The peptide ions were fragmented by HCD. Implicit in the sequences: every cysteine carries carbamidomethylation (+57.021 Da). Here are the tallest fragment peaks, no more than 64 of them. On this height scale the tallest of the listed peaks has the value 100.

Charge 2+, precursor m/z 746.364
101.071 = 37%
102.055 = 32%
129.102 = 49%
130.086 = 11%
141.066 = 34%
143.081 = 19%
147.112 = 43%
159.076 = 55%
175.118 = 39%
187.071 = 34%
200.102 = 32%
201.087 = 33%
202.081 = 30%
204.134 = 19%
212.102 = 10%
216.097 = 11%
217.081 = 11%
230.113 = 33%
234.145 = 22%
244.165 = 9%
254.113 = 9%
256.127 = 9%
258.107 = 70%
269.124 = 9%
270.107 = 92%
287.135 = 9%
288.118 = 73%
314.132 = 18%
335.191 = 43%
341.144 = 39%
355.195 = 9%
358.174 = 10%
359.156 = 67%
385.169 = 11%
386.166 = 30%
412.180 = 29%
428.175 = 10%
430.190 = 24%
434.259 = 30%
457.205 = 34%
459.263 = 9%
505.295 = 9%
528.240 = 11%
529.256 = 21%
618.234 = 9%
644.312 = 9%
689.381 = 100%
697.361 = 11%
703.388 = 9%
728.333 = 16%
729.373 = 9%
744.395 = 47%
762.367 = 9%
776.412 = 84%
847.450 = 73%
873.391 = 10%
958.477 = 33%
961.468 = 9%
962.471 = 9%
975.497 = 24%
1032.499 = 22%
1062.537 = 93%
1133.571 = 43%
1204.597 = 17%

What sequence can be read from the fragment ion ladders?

Taking the precursor at m/z 746.364 with its charge of 2+, we get a neutral mass of 1490.713 Da.

y ladder, read from the C-terminal end, beginning with water plus a proton (19.018):
y1 147.112: +128.094 = K
y2 234.145: +87.033 = S
y3 335.191: +101.046 = T
y4 434.259: +99.068 = V
y5 505.295: +71.036 = A
y7 689.381: +184.086 = a gap consistent with P + S
y8 776.412: +87.031 = S
y9 847.450: +71.038 = A
y10 975.497: +128.047 = Q
y11 1062.537: +87.040 = S
y12 1133.571: +71.034 = A
y13 1204.597: +71.026 = A
How far from the last y ion to MH+? 287.12 = a gap consistent with M + R, or T + W

Starting from a proton (1.007), the b series reads from the N-terminus:
b2 159.076: +158.069 = a gap consistent with A + S, or G + T
b3 288.118: +129.042 = E
b4 359.156: +71.038 = A
b5 430.190: +71.034 = A

Sequence with mass gaps: <158.069>EAASQAS<184.086>AVTSK.

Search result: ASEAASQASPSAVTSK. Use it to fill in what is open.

Gap 158.069 -> AS (158.069)
Gap 184.086 -> PS (184.085)
Calculated mass 1490.721 Da; observed 1490.713 Da.

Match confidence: 0.99
Peak identities: 689.38 y7 | 1062.54 y11 | 270.11 b3-H2O | 776.41 y8 | 847.45 y9 | 288.12 b3 | 359.16 b4 | 159.08 b2 | 129.10 y1-H2O | 335.19 y3 | 1133.57 y12 | 147.11 y1 | 341.14 b4-H2O | 101.07 imm. Q | 141.07 b2-H2O | 201.09 int EA | 958.48 y10-NH3 | 230.11 int AAS | 200.10 int QA | 102.06 imm. E | 434.26 y4 | 412.18 b5-H2O | 430.19 b5 | 975.50 y10 | 234.15 y2 | 143.08 int AA | 1204.60 y13 | 217.08 int SE | 216.10 int SQ | 130.09 y1-NH3 | 212.10 int AAS-H2O | 287.14 int ASQ | 505.30 y5 | 269.12 int ASQ-H2O | 256.13 int ASP | 355.20 int PSAV